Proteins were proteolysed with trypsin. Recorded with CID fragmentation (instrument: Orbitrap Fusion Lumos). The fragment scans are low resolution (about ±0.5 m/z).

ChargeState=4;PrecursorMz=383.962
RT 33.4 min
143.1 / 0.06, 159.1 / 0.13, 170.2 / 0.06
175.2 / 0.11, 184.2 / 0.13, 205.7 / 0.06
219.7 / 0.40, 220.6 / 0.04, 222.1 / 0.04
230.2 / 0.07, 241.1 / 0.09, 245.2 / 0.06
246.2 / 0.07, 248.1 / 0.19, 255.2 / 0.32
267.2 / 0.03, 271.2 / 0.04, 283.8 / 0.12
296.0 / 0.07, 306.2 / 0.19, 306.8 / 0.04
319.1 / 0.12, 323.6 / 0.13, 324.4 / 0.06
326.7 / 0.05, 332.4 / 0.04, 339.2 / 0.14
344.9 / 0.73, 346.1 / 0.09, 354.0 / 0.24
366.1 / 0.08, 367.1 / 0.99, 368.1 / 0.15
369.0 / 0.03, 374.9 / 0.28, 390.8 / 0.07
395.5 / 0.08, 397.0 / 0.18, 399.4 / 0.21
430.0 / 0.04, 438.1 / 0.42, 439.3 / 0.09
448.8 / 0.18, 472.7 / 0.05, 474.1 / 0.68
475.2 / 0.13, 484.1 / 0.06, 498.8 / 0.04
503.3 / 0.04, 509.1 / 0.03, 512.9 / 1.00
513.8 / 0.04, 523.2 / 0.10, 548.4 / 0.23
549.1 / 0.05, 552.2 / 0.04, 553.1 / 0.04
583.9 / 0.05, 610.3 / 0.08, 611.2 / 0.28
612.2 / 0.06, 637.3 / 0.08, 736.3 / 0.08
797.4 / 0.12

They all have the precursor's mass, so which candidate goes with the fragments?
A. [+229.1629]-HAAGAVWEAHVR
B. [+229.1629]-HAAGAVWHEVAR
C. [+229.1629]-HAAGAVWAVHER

The answer is B. Totals of matched b and y ions: 24 for A, 29 for B and 24 for C.

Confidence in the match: 99%
Marked peaks: 159.1: immonium W | 184.2: b1++ | 219.7: b2++ | 255.2: b3++ | 283.8: b4++ | 306.2: y5++ | 319.1: b5++ | 339.2: a1 | 354.0: b8+++ | 366.1: y10+++ | 367.1: b1 | 368.1: b1 isotope | 397.0: b9+++ | 399.4: y6++ | 438.1: b2 | 439.3: b2 isotope | 448.8: y7++ | 474.1: y4 | 475.2: y4 isotope | 484.1: y8++ | 509.1: b3 | 512.9: y9++ | 548.4: y10++ | 611.2: y5 | 612.2: y5 isotope | 637.3: b5 | 736.3: b6 | 797.4: y6